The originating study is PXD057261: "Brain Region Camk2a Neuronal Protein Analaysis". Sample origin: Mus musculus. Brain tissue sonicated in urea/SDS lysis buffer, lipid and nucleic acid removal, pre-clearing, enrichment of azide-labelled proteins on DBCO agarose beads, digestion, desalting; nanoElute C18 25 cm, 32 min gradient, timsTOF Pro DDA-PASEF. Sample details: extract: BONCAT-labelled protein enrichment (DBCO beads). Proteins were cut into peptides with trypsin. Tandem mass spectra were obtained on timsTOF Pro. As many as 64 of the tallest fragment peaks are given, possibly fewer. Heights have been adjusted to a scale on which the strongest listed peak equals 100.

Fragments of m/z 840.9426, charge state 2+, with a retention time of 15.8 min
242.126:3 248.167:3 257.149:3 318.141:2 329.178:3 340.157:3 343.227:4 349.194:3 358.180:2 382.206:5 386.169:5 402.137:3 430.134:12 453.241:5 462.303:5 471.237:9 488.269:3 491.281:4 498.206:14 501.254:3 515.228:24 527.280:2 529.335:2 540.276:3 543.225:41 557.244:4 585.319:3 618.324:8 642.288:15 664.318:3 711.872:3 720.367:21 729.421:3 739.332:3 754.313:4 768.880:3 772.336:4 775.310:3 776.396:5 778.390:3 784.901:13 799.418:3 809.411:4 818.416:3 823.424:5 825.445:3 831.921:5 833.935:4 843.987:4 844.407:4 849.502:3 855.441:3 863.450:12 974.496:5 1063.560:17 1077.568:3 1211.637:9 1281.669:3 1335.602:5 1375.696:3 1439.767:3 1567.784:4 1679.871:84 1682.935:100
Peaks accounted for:
329.178	b3
382.206	b4-H2O
453.241	b5-H2O
491.281	y4
618.324	b6
711.872	y14-NH3^2+
720.367	y14^2+
863.450	y8
1063.560	y10
1281.669	y12
1567.784	y15
Hits:
1. IQSAAFSISADVKDTK, probability 90%
PTMs: none
Precursor mass error: -1.4 ppm
Matched intensity: 15%